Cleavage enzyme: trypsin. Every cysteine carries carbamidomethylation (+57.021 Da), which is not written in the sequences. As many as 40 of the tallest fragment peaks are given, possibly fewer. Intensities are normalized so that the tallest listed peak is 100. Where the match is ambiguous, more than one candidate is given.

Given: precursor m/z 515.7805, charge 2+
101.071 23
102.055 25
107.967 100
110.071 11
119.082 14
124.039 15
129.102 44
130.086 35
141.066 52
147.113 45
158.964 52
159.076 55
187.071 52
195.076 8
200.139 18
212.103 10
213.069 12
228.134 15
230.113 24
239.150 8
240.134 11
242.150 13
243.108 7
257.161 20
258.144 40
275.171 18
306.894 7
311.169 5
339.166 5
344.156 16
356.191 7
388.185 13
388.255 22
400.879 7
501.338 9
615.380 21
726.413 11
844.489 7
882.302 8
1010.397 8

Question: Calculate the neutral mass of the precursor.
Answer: 1029.546 Da, from (m/z − 1.00728) × 2.

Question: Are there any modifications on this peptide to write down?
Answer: Negative.

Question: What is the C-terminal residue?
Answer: Residue: lysine (K).

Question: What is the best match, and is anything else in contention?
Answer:
#1 GETQNILQK (99%)

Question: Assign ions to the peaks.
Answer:
101.071 → imm. Q
102.055 → imm. E
129.102 → y1-18
130.086 → y1-17
147.113 → y1
159.076 → a2
187.071 → b2
257.161 → y2-18
258.144 → y2-17
275.171 → y2
344.156 → int TQN
356.191 → int QNI
388.255 → y3
501.338 → y4
615.380 → y5
726.413 → y6-17
844.489 → y7

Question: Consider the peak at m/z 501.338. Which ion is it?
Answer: The peak at m/z 501.338 is the ion y4, which here means the last 4 residues (ILQK), charge 1+.

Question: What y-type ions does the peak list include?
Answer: y1, y2, y3, y4, y5 and y7.

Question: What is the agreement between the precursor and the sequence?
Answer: Theoretical m/z = 515.7800, thus error = +0.9 ppm.